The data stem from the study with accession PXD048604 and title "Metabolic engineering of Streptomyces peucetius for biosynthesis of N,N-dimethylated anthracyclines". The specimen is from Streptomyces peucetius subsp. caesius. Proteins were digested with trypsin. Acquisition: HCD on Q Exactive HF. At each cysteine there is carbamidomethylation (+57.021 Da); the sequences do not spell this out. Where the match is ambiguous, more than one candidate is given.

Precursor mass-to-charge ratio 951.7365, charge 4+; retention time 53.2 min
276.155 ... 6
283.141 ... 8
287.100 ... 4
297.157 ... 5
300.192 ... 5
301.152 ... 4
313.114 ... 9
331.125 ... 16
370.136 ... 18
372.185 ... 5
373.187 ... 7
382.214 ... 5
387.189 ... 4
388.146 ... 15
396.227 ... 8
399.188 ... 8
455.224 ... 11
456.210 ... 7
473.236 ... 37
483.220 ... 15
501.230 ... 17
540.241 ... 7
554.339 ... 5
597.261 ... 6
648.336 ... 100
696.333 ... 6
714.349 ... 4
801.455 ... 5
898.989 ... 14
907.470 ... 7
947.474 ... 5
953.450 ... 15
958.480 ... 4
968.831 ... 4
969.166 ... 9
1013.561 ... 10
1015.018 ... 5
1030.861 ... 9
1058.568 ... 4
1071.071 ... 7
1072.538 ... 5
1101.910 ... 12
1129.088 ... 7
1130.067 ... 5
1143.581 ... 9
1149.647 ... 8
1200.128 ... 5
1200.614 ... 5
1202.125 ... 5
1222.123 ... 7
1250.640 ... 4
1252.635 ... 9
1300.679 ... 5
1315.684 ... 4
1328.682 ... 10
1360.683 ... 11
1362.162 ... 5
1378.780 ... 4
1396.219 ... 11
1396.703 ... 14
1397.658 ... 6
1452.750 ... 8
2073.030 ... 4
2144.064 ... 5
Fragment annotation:
y2	276.155
GGDG internal	287.100
SVL internal	300.192
GGVS internal	301.152
b4-18	313.114
b4	331.125
b5-18	370.136
y6-18(2+)	373.187
y3-17	387.189
b5	388.146
PAVQ internal	396.227
a6	473.236
b6-18	483.220
b6	501.230
b7-18	540.241
b8-18	597.261
y5	648.336
b9-18	696.333
b9	714.349
y16(2+)	898.989
y24(3+)	907.470
prec-17(4+)	947.474
y26(3+)	968.831
y26(3+) 13C	969.166
y18(2+)	1013.561
y28(3+)	1030.861
y19(2+)	1071.071
y31(3+)	1101.910
y11-17	1200.614
y21(2+)	1202.125
y22(2+)	1252.635
y24(2+)	1360.683
y25(2+)	1396.219
y26(2+)	1452.750
Top candidate: TGGDGIGGVSVLASETFDDTKPTKRPAVQVGDPFQEK
ID confidence: 0.90
Could also be: none in contention
Modifications: none
Calculated mass: 3802.9014 Da
Mass error: +4.1 ppm
Intensity explained: 68%
Cleavages seen: 14 of 36
Protein's organism: Streptomyces peucetius
Measured neutral mass: 3802.917 Da